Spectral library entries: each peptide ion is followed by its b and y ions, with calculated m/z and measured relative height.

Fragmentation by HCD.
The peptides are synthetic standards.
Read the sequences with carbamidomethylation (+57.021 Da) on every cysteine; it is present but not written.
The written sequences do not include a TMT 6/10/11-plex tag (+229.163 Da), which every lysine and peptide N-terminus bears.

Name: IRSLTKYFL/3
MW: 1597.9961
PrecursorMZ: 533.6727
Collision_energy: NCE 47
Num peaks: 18
132.102 32 y1
250.181 100 b2^2
279.170 65 y2
293.697 32 b3^2
343.254 97 b1
350.239 12 b4^2
400.763 24 b5^2
499.355 21 b2
507.315 6 y6^2
579.392 18 b6^2
586.387 12 b3
628.882 12 y8^2
699.471 12 b4
799.492 29 y4
800.519 97 b5
900.539 15 y5
1013.623 6 y6
1100.655 12 y7

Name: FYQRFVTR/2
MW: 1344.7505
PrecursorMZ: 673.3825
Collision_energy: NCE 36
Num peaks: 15
175.119 100 y1
276.167 12 y2
377.239 33 b1
412.734 13 b4^2
485.267 13 y7^2
522.303 25 y4
535.803 7 b6^2
540.302 23 b2
586.327 22 b7^2
668.361 20 b3
806.463 7 y6
824.462 8 b4
969.526 17 y7
971.530 8 b5
1070.599 5 b6

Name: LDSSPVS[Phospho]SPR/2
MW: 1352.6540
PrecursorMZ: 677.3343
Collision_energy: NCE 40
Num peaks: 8
175.119 59 y1
272.172 34 y2
343.254 37 b1
359.204 52 y3
458.281 88 b2
545.313 31 b3
632.345 100 b4
828.466 13 b6

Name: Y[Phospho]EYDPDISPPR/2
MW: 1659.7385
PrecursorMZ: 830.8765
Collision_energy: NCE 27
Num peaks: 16
175.119 2 y1
272.172 1 y2
369.224 17 y3
456.257 6 y4
473.200 3 b1
569.341 30 y5
602.242 3 b2
765.306 2 b3
781.420 100 y7
880.333 93 b4
896.447 2 y8
1059.510 2 y9
1092.412 16 b6
1188.553 1 y10
1205.496 4 b7
1292.529 4 b8

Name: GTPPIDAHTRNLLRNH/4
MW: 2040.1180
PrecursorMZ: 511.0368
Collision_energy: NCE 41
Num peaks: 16
156.077 18 y1
270.120 3 y2
287.192 8 b1
388.239 100 b2
426.221 1 y3
485.292 3 b3
512.294 5 y8^2
539.305 7 y4
580.823 3 y9^2
616.342 10 y10^2
652.389 1 y5
673.855 7 y11^2
730.397 2 y12^2
766.432 2 y6
778.924 3 y13^2
810.456 2 b6

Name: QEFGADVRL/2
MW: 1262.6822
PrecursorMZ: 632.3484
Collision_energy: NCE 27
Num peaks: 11
288.203 1 y2
358.229 4 b1
387.271 100 y3
487.271 5 b2
566.801 6 b8^2
634.340 2 b3
762.398 1 b5
777.425 2 y7
877.425 59 b6
906.468 2 y8
976.494 1 b7

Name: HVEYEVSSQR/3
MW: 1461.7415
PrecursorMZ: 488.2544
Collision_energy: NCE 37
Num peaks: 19
175.119 32 y1
184.118 10 b1^2
233.652 8 b2^2
298.174 35 b3^2
303.178 5 y2
367.229 100 b1
379.705 14 b4^2
390.210 17 y3
444.227 4 b5^2
466.298 42 b2
477.242 80 y4
493.761 2 b6^2
576.310 56 y5
595.340 74 b3
705.353 27 y6
758.403 15 b4
868.416 22 y7
887.446 14 b5
997.458 3 y8

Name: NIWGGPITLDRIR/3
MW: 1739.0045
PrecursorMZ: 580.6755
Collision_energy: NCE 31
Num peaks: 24
175.119 40 y1
222.656 100 y3^2
288.203 5 y2
336.711 4 y5^2
344.213 9 b1
387.235 7 y6^2
444.304 6 y3
457.297 19 b2
492.303 11 y8^2
520.814 8 y9^2
549.325 13 y10^2
642.365 21 y11^2
643.377 10 b3
672.415 7 y5
698.907 13 y12^2
700.398 14 b4
726.912 34 b11^2
757.419 75 b5
773.463 11 y6
783.454 22 b12^2
886.547 3 y7
967.556 9 b7
1068.604 3 b8
1296.715 32 b10

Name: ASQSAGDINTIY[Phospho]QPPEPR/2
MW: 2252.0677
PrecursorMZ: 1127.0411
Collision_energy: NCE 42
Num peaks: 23
175.119 24 y1
272.172 100 y2
301.207 34 b1
388.239 27 b2
401.214 2 y3
498.267 11 y4
516.298 26 b3
595.320 47 y5
603.330 22 b4
674.367 11 b5
723.378 6 y6
731.389 7 b6
846.415 47 b7
959.500 10 b8
966.408 5 y7
1073.542 10 b9
1079.492 3 y8
1174.590 6 b10
1180.540 4 y9
1287.674 3 b11
1294.583 2 y10
1407.667 6 y11
1658.762 2 b13

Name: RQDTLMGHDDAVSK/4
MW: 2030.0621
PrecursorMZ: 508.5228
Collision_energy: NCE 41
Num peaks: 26
193.639 2 b1^2
257.669 2 b2^2
315.182 51 b3^2
365.706 15 b4^2
376.276 23 y1
386.271 3 b1
390.208 12 b8^3
422.248 16 b5^2
428.550 32 b9^3
463.308 100 y2
466.893 72 b10^3
487.768 24 b6^2
490.572 4 b11^3
516.279 95 b7^2
562.376 26 y3
584.808 7 b8^2
629.357 4 b3
633.413 13 y4
642.322 6 b9^2
699.835 16 b10^2
730.405 4 b4
748.440 7 y5
843.489 6 b5
863.467 3 y6
974.529 3 b6
1031.551 6 b7

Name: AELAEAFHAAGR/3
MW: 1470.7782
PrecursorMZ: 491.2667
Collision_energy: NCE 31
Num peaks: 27
175.119 10 y1
232.140 4 y2
256.140 91 y5^2
301.207 3 b1
303.178 29 y3
329.675 21 y6^2
365.193 23 y7^2
374.215 100 y4
429.714 5 y8^2
430.250 17 b2
465.233 3 y9^2
511.274 80 y5
521.775 1 y10^2
543.334 35 b3
549.793 14 b8^2
585.311 9 b9^2
586.296 2 y11^2
614.371 43 b4
620.830 1 b10^2
649.341 2 b11^2
658.342 33 y6
729.379 17 y7
743.414 57 b5
814.451 56 b6
858.422 6 y8
929.459 3 y9
961.519 26 b7